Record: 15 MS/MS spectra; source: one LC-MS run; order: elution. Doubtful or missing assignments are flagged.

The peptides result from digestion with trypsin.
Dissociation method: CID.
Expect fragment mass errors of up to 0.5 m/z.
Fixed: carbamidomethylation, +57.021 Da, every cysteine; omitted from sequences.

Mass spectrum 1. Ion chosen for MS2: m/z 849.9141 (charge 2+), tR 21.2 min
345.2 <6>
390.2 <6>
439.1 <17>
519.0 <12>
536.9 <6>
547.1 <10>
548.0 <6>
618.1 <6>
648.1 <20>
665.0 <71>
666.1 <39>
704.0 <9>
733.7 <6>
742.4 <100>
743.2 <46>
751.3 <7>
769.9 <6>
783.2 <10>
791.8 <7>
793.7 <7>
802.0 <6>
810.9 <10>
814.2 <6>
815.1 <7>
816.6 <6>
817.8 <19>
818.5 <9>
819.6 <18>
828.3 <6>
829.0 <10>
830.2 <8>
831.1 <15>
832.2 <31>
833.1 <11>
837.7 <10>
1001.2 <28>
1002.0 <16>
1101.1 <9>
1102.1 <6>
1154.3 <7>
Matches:
#1 SKPGEAGAPVEESPESK (probable, 90%)
Modifications: none; Formula: C71H115N19O29; Monoisotopic mass: 1697.8108 Da; Mass error: +1.7 ppm; Backbone bonds with an ion: 4 of 16; Neutral mass: 1697.814 Da
Ion assignments: 345.2 y3-H2O; 536.9 y10++; 547.1 y5; 665.0 y13++; 742.4 y15++

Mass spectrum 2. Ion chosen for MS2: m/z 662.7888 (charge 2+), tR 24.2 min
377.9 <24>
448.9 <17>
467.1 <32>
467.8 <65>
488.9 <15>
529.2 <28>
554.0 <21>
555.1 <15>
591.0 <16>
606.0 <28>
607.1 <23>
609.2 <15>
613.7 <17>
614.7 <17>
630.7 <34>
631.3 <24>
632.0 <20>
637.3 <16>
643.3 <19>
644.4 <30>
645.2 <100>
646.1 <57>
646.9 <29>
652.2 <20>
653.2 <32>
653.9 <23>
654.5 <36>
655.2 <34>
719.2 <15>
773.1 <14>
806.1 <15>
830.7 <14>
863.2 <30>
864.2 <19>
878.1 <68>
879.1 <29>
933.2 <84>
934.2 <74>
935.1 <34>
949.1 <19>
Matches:
#1 ENSMGSIQEDSK (probable, 90%)
Modifications: none; Formula: C51H85N15O24S; Monoisotopic mass: 1323.5613 Da; Mass error: +1.3 ppm; Backbone bonds with an ion: 2 of 11; Neutral mass: 1323.563 Da
Ion assignments: 606.0 y5 or b6; 653.9 p-H2O++; 719.2 y6 or b7; 806.1 y7; 863.2 y8; 864.2 y8 iso1

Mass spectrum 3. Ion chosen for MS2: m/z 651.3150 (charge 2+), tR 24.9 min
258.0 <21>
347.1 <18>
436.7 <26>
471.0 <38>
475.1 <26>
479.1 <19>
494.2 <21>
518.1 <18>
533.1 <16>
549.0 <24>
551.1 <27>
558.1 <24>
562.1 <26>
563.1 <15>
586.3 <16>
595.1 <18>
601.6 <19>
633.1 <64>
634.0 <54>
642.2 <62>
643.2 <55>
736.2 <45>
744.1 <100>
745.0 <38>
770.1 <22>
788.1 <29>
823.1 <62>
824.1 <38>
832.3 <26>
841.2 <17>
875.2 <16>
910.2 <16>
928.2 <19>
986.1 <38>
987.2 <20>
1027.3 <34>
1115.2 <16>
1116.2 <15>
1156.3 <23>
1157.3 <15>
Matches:
#1 VSEYSSSSGASLK (secure, 99%)
Modifications: none; Formula: C54H88N14O23; Monoisotopic mass: 1300.6147 Da; Mass error: +0.6 ppm; Backbone bonds with an ion: 8 of 12; Neutral mass: 1300.615 Da
Ion assignments: 347.1 y3; 475.1 y5; 479.1 b4; 549.0 b5-NH3 or y11-H2O++; 558.1 y11++; 562.1 y6; 601.6 y12++; 642.2 p-H2O++; 736.2 y8; 823.1 y9; 824.1 y9 iso1; 986.1 y10; 987.2 y10 iso1

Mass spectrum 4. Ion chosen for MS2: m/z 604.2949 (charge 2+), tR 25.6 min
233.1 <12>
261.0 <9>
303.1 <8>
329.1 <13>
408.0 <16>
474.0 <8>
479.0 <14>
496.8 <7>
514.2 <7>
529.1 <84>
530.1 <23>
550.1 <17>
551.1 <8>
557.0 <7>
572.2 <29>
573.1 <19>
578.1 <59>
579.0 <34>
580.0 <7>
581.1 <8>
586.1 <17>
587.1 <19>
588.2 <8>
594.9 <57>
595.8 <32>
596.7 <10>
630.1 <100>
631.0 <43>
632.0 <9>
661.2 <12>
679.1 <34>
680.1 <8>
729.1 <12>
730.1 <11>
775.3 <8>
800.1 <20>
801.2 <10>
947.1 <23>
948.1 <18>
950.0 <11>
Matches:
#1 M[Oxidation]IM[Oxidation]AVTPEQR (secure, 99%)
Modifications: oxidation on M1 and oxidation on M3; Formula: C49H86N14O17S2; Monoisotopic mass: 1206.5737 Da; Mass error: +1.3 ppm; Backbone bonds with an ion: 6 of 9; Neutral mass: 1206.575 Da
Ion assignments: 261.0 b2; 303.1 y2; 408.0 b3; 474.0 y8++; 479.0 b4; 529.1 y4; 530.1 y4 iso1; 550.1 a5; 578.1 b5; 594.9 p-H2O++; 630.1 y5; 631.0 y5 iso1; 679.1 b6; 680.1 b6 iso1; 729.1 y6; 800.1 y7; 801.2 y7 iso1; 947.1 y8; 948.1 y8 iso1

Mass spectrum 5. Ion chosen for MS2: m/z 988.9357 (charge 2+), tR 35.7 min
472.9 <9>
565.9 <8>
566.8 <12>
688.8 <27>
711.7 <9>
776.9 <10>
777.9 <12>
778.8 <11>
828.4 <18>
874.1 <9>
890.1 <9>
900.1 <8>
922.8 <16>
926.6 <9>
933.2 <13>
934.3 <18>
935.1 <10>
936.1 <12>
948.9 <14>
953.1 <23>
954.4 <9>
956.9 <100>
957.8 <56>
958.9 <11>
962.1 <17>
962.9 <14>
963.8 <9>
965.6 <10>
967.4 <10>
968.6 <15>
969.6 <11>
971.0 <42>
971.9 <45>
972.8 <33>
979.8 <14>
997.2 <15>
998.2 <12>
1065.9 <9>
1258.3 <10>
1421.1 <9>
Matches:
#1 GTYSFYCTPHQGAGM[Oxidation]VGK (probable, 90%)
Modifications: oxidation on M15; Formula: C86H125N23O27S2; Monoisotopic mass: 1975.8557 Da; Mass error: +0.6 ppm; Backbone bonds with an ion: 1 of 17; Neutral mass: 1975.857 Da
Ion assignments: 828.4 y15++; 979.8 p-H2O++

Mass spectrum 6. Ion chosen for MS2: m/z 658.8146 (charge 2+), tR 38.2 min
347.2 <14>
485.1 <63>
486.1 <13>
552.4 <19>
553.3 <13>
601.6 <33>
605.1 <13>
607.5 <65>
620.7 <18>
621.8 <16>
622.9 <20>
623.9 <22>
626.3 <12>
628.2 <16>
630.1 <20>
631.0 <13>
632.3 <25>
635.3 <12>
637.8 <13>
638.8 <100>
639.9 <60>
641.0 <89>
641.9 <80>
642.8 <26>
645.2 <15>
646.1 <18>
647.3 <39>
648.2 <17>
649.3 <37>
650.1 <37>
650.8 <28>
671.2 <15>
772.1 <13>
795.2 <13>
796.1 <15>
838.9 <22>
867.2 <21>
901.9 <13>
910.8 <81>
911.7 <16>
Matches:
#1 TAAGGGEGDGVGAAAR (outside chance, 35%)
#2 EREGVGAEDAGAR (outside chance, 25%)
Neutral mass: 1315.615 Da
Ion assignments (first sequence): 601.6 y7

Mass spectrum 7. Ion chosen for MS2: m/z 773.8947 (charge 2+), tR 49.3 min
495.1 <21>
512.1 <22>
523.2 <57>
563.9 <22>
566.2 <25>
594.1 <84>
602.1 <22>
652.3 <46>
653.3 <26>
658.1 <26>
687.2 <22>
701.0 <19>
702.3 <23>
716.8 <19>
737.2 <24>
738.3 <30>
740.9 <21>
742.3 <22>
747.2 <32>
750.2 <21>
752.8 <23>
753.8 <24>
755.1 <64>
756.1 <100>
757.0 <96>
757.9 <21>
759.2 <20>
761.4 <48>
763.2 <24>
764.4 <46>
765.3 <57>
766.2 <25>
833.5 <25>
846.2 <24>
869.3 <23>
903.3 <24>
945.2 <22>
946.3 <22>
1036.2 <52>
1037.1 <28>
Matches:
#1 MIEEVVNQELNTK (uncertain, 55%)
#2 EIQSETASVVRDGR (outside chance, 5%)
Neutral mass: 1545.775 Da
Ion assignments (first sequence): 523.2 y9++; 652.3 y11++; 765.3 p-H2O++

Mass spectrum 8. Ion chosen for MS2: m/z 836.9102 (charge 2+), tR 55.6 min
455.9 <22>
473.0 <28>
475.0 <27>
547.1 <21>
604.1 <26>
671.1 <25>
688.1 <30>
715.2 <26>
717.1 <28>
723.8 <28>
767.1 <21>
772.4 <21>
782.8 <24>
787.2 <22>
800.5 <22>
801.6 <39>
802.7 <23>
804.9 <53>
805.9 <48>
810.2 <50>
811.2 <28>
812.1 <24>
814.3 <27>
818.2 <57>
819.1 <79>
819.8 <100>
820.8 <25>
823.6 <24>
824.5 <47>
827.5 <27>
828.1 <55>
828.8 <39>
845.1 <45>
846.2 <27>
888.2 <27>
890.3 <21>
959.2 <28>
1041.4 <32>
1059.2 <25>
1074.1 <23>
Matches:
#1 DQAADLTIQLENADR (probable, 90%)
Modifications: none; Formula: C68H113N21O28; Monoisotopic mass: 1671.8064 Da; Mass error: -0.3 ppm; Backbone bonds with an ion: 5 of 14; Neutral mass: 1671.806 Da
Ion assignments: 473.0 a5; 475.0 y4; 604.1 y5; 715.2 b7 or y13++; 717.1 y6; 810.2 b8-H2O; 845.1 y7; 846.2 y7 iso1; 1059.2 y9

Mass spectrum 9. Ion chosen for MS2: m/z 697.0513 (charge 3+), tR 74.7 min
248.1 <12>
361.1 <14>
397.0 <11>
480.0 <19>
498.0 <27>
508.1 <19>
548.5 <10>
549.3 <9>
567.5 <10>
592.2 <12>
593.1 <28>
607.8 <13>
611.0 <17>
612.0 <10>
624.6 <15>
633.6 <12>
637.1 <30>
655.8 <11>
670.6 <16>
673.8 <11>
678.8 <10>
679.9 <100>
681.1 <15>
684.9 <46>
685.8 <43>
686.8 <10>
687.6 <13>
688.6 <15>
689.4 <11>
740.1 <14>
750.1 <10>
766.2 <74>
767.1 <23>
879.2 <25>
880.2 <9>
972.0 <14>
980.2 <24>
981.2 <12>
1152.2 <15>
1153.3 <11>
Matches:
#1 LQELNNSVVVSTLTTELTK (uncertain, 60%)
Neutral mass: 2088.132 Da
Ion assignments: 248.1 y2; 361.1 y3; 592.2 b11++; 637.1 y12-H2O++; 750.1 b14++; 972.0 b18++

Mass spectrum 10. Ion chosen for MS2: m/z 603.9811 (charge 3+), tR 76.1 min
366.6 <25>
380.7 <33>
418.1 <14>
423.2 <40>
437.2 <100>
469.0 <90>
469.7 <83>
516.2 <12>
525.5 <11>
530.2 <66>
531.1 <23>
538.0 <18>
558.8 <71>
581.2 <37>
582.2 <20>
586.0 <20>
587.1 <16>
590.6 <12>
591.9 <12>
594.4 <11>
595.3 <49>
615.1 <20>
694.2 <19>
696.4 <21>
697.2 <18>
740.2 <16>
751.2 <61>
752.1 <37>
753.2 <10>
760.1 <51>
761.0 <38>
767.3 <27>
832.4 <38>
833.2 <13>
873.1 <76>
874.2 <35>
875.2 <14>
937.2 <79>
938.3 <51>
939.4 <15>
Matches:
#1 [Gln->pyro-Glu]-QSPGGHNVIWGLYSALK (secure, 99%)
Modifications: cyclisation to pyroglutamate on the N-terminus; Formula: C84H124N22O23; Monoisotopic mass: 1808.9210 Da; Mass error: +0.3 ppm; Backbone bonds with an ion: 9 of 16; Neutral mass: 1808.921 Da
Ion assignments: 380.7 b8++; 418.1 y4; 437.2 b9++; 469.0 y8++; 525.5 y9++; 530.2 b10++; 538.0 y15+++; 558.8 b11++; 581.2 y5; 615.1 b12++; 694.2 y6; 740.2 b14++; 751.2 y7; 752.1 y7 iso1; 760.1 b8; 832.4 b16++; 873.1 b9; 874.2 b9 iso1; 937.2 y8; 938.3 y8 iso1

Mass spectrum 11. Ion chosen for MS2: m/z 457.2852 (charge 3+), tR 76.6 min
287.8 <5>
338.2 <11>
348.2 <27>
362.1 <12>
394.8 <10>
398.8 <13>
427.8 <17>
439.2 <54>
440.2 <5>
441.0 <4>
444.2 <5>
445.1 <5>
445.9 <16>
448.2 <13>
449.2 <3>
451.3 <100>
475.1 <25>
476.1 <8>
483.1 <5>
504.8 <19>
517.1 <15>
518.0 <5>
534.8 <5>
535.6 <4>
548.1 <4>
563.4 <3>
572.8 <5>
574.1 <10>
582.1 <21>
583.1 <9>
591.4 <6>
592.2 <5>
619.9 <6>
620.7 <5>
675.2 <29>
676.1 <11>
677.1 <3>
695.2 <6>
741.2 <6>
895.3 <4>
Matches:
#1 LGIAQVLTVISQK (secure, 99%)
Modifications: none; Formula: C62H112N16O18; Monoisotopic mass: 1368.8341 Da; Mass error: -0.2 ppm; Backbone bonds with an ion: 6 of 12; Neutral mass: 1368.834 Da
Ion assignments: 338.2 y6++; 348.2 b7++; 362.1 y3; 394.8 y7++; 398.8 b8++; 439.2 b9-H2O++; 444.2 y8++; 448.2 b9++; 451.3 p-H2O+++; 475.1 y4; 476.1 y4 iso1; 483.1 b5; 504.8 b10++; 574.1 y5; 582.1 b6; 583.1 b6 iso1; 675.2 y6; 676.1 y6 iso1; 695.2 b7; 895.3 b9

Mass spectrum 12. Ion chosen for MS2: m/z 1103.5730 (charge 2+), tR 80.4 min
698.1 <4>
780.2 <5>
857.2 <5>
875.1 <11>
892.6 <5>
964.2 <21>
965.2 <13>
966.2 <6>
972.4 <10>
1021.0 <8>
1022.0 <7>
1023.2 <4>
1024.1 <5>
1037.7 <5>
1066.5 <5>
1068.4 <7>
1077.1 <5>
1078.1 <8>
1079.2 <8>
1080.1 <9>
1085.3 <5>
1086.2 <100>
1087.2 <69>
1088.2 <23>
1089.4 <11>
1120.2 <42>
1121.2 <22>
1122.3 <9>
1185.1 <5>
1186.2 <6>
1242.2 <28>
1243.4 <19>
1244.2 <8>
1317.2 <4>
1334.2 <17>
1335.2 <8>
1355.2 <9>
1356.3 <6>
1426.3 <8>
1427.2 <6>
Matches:
#1 VYCPLFAIGVPGDFNGGVPVK (probable, 90%)
Modifications: only the fixed ones; Formula: C104H156N24O27S; Monoisotopic mass: 2205.1292 Da; Mass error: +1.0 ppm; Backbone bonds with an ion: 5 of 20; Neutral mass: 2205.131 Da
Ion assignments: 780.2 b6; 964.2 b8; 965.2 b8 iso1; 972.4 y19++; 1021.0 b9; 1086.2 y11; 1087.2 y11 iso1; 1120.2 b10; 1121.2 b10 iso1; 1242.2 y13; 1243.4 y13 iso1; 1426.3 y15; 1427.2 y15 iso1

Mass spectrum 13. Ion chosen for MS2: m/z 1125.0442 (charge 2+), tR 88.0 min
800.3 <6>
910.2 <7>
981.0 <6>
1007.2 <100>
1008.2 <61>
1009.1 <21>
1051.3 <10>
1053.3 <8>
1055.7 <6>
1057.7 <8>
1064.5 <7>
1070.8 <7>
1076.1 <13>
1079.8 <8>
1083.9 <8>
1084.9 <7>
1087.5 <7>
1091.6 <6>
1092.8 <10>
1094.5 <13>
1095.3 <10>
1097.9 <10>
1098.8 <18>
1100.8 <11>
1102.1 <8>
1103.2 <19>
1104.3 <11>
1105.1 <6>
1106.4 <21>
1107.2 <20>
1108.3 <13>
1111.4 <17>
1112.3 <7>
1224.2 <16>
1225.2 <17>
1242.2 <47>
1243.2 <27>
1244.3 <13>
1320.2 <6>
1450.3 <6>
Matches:
#1 SDAQGEVIESLLPMVDNFER (uncertain, 60%)
Neutral mass: 2248.074 Da
Ion assignments: 800.3 b8; 1007.2 y8; 1008.2 y8 iso1

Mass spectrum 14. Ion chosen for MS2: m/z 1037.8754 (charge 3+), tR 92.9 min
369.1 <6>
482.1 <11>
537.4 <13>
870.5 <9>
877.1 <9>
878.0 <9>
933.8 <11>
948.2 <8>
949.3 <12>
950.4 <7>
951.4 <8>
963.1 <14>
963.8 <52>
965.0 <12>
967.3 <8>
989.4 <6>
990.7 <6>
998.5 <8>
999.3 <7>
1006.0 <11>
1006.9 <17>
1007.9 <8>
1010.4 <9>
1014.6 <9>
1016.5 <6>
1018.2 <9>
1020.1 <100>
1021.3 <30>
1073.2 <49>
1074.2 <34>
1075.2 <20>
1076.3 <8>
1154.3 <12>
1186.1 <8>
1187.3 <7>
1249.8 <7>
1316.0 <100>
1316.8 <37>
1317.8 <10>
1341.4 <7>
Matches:
#1 [Gln->pyro-Glu]-QSAVIPLLDLAQQQHGGWLPVSAMNEVAR (probable, 90%)
Modifications: cyclisation to pyroglutamate on the N-terminus; Formula: C138H219N39O41S; Monoisotopic mass: 3110.5971 Da; Mass error: +2.3 ppm; Backbone bonds with an ion: 8 of 28; Neutral mass: 3110.604 Da
Ion assignments: 369.1 b4; 482.1 b5; 537.4 y10++; 870.5 b17++; 877.1 y8; 948.2 y26+++; 963.8 b18++; 1016.5 b10-NH3; 1020.1 b19++; 1073.2 y10; 1074.2 y10 iso1; 1154.3 y21++; 1316.0 y24++

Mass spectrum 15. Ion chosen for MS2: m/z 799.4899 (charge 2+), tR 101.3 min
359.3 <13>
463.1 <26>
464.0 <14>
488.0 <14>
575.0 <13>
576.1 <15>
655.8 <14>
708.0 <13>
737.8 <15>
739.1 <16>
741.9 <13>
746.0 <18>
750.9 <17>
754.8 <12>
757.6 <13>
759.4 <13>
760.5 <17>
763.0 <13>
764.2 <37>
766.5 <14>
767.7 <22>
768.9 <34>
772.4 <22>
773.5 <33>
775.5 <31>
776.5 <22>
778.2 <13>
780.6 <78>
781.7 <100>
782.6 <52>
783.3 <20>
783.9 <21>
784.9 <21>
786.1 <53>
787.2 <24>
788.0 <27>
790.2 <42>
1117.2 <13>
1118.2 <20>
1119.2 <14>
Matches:
#1 LLLIVIQMVSEAIR (uncertain, 60%)
Neutral mass: 1596.965 Da
Ion assignments: 359.3 y3; 775.5 b7-H2O; 790.2 p-H2O++